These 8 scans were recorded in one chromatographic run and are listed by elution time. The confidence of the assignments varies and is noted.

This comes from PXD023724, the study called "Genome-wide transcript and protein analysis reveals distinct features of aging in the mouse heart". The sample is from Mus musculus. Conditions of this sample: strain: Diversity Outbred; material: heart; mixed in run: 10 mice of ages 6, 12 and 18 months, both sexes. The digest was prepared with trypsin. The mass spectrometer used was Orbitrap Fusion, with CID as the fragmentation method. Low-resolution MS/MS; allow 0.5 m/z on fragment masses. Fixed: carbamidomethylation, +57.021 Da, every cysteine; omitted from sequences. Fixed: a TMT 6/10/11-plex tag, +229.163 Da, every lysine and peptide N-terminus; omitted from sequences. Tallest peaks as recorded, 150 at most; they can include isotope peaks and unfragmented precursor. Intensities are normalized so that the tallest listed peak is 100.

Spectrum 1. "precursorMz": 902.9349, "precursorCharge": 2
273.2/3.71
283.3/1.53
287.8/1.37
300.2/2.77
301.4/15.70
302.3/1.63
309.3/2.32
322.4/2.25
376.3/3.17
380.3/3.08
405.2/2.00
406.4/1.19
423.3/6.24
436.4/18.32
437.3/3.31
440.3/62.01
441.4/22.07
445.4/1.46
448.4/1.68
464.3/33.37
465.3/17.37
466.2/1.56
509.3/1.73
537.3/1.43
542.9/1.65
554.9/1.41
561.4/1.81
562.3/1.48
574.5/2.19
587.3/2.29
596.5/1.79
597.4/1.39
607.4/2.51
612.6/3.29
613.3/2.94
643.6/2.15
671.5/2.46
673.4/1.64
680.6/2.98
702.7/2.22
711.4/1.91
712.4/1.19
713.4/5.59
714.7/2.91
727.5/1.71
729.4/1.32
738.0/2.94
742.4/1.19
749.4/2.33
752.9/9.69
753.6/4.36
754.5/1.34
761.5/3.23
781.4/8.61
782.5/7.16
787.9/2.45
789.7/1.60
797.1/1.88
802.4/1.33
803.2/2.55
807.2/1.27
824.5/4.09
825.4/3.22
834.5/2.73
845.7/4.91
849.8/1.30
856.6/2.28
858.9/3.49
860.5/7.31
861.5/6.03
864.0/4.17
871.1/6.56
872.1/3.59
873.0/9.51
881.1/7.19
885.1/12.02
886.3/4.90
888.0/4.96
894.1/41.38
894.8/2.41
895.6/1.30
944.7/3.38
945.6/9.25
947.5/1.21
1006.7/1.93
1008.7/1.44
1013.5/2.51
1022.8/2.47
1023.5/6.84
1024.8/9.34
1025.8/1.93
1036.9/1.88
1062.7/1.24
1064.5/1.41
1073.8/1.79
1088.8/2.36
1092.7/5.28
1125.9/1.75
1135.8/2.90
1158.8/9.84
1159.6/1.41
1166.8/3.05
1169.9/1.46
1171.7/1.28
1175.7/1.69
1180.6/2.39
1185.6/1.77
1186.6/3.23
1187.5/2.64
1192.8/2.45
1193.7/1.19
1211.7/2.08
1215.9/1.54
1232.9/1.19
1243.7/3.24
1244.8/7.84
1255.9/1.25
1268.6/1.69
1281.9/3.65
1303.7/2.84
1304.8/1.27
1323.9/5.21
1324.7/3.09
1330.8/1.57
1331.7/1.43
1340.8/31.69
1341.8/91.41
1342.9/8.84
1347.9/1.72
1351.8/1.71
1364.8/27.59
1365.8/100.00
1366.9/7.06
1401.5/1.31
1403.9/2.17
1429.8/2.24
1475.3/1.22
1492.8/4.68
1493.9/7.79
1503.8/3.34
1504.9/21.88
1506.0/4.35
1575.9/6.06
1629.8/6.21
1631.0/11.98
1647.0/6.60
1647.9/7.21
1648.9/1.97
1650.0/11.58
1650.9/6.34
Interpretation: AYPGYYFTGDGAHR at M+1 - 0.99
Theoretical neutral mass: 1802.8579 Da
Intensity explained: 30%
Measured neutral mass: 1803.855 Da (M+1 peak)
Ion assignments:
a1: 273.2
b1: 301.4
y4-17: 423.3
a2: 436.4
y4: 440.3
y4 isotope: 441.4
b2: 464.3
y6: 612.6
y7: 713.4
b5: 781.4
y8: 860.5
b6: 944.7
y9: 1023.5
y10: 1186.6
y10 isotope: 1187.5
b8: 1192.8
b8 isotope: 1193.7
y11: 1243.7
y12: 1340.8
b10: 1364.8
b11-18: 1403.9
b12: 1492.8
y13: 1503.8
b13: 1629.8

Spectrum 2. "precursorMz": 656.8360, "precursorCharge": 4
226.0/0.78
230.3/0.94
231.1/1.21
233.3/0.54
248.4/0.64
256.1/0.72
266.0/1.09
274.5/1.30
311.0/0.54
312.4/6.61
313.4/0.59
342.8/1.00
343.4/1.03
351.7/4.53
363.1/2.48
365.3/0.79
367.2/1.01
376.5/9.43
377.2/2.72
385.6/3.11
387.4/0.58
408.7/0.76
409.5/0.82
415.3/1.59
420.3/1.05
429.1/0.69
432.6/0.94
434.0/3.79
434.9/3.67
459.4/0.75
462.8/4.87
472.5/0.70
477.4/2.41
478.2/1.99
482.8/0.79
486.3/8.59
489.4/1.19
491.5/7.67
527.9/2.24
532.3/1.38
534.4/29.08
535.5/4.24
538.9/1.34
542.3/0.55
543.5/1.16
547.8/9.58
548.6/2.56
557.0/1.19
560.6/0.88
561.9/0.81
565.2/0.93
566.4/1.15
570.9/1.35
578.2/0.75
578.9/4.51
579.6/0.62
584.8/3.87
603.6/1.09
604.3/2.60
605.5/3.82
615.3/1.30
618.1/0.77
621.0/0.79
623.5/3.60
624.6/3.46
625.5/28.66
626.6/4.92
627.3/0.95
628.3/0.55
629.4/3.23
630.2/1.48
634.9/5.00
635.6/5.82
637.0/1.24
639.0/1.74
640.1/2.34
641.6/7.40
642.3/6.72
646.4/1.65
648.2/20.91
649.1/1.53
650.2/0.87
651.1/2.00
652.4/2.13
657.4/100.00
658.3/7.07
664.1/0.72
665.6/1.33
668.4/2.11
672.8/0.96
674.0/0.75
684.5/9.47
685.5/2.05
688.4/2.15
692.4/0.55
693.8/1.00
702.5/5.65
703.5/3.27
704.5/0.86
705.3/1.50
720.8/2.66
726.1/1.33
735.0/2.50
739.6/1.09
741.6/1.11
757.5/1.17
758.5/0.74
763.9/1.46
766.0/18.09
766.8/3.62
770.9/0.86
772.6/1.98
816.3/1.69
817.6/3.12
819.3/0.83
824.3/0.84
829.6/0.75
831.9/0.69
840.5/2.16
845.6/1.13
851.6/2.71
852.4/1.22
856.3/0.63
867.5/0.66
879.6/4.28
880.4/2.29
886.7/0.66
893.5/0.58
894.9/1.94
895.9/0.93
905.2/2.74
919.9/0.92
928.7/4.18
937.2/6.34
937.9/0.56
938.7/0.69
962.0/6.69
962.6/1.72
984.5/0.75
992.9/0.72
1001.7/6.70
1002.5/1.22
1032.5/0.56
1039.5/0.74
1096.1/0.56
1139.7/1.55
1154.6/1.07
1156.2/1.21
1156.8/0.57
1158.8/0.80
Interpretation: NAAHEDGGIYSLTVENPAGTK plus a sodium ion in place of a proton (+21.982 Da), site not determined - 0.90
Measured neutral mass: 2623.315 Da
Ion assignments:
b4(2+): 312.4
y1: 376.5
b2: 415.3
b7(2+): 462.8
y2: 477.4
b3: 486.3
b8(2+): 491.5
y3: 534.4
y3 isotope: 535.5
b9(2+): 547.8
y4: 605.5
b4: 623.5
b10(2+): 629.4
y11(2+): 684.5
y5: 702.5
y5 isotope: 703.5
y12(2+): 766.0
b6: 867.5
y15(2+): 879.6
b15(2+): 905.2
y16(2+): 937.2
b16(2+): 962.0

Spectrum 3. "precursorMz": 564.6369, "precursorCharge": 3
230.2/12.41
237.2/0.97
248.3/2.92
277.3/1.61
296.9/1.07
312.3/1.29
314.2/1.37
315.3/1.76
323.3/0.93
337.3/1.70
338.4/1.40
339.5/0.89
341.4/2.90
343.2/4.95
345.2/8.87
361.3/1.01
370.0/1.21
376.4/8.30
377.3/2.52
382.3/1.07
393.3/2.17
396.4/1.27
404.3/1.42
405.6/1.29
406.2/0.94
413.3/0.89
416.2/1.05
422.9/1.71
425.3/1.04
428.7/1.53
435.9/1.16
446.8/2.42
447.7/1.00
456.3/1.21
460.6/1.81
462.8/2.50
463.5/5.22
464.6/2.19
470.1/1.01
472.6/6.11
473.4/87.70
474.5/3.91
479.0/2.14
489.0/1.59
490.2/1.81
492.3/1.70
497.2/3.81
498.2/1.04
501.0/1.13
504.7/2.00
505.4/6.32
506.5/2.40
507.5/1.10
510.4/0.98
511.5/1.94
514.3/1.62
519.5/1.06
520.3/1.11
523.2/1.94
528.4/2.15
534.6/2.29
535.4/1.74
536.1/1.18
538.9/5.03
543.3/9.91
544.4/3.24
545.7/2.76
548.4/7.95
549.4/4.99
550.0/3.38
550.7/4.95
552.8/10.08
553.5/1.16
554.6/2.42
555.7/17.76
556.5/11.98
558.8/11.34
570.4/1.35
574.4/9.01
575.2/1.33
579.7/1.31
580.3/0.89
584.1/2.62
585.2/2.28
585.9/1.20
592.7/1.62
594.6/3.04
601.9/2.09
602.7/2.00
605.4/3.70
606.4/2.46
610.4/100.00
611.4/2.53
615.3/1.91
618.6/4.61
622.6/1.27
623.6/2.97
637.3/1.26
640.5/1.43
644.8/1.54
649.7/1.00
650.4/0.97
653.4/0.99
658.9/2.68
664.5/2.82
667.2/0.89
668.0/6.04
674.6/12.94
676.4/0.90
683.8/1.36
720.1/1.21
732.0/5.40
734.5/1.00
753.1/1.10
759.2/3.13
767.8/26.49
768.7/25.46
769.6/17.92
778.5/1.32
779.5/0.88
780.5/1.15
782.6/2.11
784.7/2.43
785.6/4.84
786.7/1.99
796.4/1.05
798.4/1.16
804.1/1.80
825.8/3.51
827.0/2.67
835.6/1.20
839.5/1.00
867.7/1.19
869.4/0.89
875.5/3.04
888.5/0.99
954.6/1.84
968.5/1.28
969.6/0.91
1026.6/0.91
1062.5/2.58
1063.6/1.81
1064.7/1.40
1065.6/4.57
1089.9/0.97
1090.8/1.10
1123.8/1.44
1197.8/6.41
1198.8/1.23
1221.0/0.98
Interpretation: DFIYVSQDPK plus a sodium ion in place of a proton (+21.982 Da), site not determined - 0.90
Measured neutral mass: 1690.889 Da
Ion assignments:
b1: 345.2
y1: 376.4
y1 isotope: 377.3
y6(2+): 462.8
y2: 473.4
y2 isotope: 474.5
precursor-18(3+): 558.8
b3: 605.4
y3: 610.4
y3 isotope: 611.4
b9(2+): 658.9
y9(2+): 674.6
b7-17: 1065.6

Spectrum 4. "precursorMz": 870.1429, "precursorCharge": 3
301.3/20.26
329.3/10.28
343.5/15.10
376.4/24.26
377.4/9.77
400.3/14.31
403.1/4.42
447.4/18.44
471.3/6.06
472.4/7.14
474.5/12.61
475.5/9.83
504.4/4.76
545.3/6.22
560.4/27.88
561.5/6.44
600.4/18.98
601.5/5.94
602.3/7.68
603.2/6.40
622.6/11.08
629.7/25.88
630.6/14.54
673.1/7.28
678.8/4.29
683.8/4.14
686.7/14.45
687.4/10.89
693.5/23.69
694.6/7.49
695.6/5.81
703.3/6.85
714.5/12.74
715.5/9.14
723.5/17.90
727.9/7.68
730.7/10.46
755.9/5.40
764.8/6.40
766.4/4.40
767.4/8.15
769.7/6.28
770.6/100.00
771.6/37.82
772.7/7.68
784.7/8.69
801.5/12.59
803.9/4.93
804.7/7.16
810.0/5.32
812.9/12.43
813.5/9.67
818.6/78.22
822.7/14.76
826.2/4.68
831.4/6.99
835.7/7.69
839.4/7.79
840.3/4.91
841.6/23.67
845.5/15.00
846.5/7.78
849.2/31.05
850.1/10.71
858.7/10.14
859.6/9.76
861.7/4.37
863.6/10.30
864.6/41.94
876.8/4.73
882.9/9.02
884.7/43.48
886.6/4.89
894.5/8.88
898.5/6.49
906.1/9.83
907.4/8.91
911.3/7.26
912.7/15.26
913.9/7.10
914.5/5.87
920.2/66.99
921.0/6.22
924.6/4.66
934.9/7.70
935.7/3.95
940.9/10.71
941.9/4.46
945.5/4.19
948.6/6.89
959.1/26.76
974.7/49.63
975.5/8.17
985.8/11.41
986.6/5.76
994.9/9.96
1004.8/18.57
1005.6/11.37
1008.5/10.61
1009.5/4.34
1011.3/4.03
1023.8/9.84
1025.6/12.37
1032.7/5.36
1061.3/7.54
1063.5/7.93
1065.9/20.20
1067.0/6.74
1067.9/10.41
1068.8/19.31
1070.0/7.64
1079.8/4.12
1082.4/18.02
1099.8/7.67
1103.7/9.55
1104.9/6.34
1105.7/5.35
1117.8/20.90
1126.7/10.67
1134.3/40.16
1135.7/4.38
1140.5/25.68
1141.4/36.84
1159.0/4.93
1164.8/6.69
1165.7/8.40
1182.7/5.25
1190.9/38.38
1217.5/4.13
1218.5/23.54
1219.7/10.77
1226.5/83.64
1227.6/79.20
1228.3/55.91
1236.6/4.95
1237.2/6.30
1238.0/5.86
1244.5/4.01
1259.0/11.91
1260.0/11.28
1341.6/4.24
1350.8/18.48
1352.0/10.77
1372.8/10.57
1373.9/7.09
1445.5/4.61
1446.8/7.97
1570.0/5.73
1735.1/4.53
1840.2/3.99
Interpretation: unidentified
Measured neutral mass: 2607.407 Da

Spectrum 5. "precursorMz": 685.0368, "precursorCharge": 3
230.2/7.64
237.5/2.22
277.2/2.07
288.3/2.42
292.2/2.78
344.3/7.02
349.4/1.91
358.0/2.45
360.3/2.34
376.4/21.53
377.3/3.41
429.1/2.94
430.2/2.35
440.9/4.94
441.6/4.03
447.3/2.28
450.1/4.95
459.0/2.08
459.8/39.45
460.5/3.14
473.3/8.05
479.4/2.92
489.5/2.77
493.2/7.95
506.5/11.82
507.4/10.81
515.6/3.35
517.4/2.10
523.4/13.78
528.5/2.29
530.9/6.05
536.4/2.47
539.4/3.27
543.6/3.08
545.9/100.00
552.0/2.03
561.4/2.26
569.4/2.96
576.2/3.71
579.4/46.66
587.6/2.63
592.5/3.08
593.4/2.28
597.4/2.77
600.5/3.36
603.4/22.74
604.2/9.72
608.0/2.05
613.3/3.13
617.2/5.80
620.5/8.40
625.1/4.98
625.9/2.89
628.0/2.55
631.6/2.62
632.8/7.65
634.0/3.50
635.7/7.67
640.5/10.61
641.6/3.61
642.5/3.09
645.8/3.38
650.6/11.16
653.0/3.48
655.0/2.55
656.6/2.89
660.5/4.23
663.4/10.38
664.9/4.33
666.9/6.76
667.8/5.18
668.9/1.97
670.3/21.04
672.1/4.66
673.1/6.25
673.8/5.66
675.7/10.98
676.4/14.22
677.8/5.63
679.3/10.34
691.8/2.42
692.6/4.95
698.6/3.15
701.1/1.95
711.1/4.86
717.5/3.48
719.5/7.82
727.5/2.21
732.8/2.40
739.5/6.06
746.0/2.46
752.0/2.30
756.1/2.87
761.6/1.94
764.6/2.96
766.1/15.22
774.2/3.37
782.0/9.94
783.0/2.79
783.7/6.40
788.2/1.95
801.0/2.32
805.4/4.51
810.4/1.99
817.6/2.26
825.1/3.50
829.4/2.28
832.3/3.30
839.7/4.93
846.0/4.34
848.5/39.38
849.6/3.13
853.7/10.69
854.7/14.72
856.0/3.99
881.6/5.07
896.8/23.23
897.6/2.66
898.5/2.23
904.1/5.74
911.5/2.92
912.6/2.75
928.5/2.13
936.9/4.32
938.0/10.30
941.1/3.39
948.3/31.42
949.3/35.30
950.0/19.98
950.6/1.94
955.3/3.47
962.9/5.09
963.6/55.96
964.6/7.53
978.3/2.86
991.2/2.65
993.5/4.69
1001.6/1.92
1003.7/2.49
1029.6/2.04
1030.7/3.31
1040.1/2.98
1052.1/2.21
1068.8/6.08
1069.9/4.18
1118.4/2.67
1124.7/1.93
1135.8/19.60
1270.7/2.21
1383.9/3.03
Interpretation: no peptide assigned
Measured neutral mass: 2052.089 Da

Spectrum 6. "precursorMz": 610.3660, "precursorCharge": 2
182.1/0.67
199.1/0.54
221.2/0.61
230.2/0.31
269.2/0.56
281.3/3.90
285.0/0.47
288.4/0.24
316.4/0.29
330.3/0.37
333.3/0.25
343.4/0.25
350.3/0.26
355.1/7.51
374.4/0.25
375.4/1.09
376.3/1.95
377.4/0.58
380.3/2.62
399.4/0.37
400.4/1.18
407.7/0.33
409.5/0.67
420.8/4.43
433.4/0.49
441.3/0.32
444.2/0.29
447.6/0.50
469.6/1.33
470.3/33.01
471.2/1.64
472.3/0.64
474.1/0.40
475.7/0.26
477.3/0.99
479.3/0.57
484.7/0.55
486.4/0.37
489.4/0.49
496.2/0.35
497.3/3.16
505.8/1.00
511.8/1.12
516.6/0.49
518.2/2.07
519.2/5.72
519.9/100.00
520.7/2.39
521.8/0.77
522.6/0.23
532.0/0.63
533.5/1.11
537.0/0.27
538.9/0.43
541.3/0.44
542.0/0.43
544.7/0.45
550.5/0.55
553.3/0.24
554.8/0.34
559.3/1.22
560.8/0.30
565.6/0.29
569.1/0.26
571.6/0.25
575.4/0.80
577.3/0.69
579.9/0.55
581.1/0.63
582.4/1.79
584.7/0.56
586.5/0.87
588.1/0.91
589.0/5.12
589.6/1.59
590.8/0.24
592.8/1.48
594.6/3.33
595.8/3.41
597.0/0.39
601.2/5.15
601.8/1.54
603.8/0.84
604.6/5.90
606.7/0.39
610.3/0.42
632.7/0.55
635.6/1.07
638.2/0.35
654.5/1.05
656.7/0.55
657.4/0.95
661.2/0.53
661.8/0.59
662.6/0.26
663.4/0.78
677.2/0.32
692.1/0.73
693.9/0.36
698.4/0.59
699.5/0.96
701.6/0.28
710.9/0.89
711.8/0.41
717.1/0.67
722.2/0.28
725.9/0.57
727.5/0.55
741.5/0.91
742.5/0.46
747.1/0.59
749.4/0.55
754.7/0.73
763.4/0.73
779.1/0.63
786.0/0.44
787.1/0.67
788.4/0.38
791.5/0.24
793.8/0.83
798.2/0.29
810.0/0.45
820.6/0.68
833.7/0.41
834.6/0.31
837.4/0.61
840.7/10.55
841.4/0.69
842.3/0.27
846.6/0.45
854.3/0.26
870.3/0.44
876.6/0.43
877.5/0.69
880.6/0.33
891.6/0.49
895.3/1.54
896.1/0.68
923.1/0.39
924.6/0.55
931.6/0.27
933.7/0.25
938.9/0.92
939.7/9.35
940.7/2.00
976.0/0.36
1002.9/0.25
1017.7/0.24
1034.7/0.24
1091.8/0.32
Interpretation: VAPPFVVVY - 0.85; alternatively none of these - 0.15
Theoretical neutral mass: 1218.7215 Da
Intensity explained: 12%
Measured neutral mass: 1218.717 Da
Peptide ends: one end was not made by the enzyme
Ion assignments:
y2: 281.3
y3: 380.3
b3: 497.3
b4: 594.6
b6: 840.7
b7: 939.7
b7 isotope: 940.7

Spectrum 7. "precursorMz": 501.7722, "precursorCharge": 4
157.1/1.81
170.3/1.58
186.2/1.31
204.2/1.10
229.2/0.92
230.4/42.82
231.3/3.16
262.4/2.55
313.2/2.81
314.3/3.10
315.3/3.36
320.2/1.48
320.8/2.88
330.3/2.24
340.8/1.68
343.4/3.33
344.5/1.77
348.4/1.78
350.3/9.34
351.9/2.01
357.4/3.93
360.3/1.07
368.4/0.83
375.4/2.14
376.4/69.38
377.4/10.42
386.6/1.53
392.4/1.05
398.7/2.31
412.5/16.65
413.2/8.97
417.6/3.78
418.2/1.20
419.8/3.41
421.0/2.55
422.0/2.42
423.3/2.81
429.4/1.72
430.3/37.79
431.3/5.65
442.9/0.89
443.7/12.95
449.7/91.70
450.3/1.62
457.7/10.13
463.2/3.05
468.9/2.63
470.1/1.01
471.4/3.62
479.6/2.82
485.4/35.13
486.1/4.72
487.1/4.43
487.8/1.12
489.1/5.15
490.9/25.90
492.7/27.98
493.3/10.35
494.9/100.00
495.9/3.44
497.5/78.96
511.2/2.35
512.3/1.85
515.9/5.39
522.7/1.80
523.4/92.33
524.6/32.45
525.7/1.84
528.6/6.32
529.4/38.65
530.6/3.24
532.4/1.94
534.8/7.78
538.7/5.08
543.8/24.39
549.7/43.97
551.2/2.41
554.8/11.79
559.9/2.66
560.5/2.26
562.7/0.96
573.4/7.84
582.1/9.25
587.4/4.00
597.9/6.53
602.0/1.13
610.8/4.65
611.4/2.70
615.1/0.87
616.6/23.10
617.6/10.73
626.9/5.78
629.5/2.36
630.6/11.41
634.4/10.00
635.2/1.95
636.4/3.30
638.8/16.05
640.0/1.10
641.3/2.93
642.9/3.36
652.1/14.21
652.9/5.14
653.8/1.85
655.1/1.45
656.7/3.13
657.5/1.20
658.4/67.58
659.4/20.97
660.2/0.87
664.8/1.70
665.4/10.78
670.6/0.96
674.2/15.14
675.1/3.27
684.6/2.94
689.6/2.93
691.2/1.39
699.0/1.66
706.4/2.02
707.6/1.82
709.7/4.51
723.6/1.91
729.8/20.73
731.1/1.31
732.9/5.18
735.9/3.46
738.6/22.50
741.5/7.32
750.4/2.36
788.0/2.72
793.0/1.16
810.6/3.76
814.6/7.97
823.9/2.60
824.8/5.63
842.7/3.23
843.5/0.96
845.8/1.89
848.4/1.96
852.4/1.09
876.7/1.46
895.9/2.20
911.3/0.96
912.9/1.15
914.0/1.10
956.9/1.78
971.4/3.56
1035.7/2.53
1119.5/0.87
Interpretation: no confident match
Measured neutral mass: 2003.060 Da

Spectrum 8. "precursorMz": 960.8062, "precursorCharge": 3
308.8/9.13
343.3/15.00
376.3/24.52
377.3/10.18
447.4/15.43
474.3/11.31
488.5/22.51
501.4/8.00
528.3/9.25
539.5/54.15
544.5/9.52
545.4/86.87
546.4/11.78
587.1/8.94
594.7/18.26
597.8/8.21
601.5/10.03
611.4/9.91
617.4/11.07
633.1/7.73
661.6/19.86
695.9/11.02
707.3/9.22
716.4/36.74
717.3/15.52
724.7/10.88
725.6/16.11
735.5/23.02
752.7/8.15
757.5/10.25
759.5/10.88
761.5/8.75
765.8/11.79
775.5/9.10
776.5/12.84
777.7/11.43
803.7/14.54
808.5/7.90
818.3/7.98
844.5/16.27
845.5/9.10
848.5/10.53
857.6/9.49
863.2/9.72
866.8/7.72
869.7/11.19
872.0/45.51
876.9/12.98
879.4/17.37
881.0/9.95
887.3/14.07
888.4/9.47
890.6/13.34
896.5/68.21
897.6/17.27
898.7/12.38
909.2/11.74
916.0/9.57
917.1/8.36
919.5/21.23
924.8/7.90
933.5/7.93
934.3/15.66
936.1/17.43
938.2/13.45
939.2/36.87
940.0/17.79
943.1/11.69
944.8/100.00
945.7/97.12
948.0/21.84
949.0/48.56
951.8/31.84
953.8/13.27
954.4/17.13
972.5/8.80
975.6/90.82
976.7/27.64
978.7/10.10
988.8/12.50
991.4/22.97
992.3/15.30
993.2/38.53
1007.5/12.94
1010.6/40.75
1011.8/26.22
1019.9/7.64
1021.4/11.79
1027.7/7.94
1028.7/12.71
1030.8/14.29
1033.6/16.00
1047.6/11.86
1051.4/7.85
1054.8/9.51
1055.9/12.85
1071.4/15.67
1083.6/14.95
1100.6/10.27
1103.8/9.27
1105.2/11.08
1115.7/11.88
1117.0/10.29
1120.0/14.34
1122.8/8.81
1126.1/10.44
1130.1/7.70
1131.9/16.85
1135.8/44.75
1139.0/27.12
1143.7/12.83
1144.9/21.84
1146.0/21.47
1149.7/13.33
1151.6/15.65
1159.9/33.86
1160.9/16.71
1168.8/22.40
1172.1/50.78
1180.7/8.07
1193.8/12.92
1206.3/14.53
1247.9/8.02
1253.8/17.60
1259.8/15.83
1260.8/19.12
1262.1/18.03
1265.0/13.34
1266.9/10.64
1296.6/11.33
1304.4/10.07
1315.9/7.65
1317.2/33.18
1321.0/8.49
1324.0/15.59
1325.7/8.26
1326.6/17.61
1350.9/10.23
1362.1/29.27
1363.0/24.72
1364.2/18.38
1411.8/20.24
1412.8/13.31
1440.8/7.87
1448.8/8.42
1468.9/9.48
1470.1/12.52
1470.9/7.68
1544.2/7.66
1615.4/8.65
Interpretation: EEIDQMFAAFPPDVTGNLDYK with a sodium ion in place of a proton (+21.982 Da); the site is not settled - 0.90
Measured neutral mass: 2879.397 Da
Ion assignments:
y2: 539.5
b3: 601.5
b9(2+): 633.1
b4: 716.4
b4 isotope: 717.3
y11(2+): 735.5
b12(2+): 803.7
b5 or y13(2+): 844.5
b13(2+): 872.0
y15(2+): 953.8
b6: 975.6
b6 isotope: 976.7
b8: 1193.8
b10: 1411.8
b10 isotope: 1412.8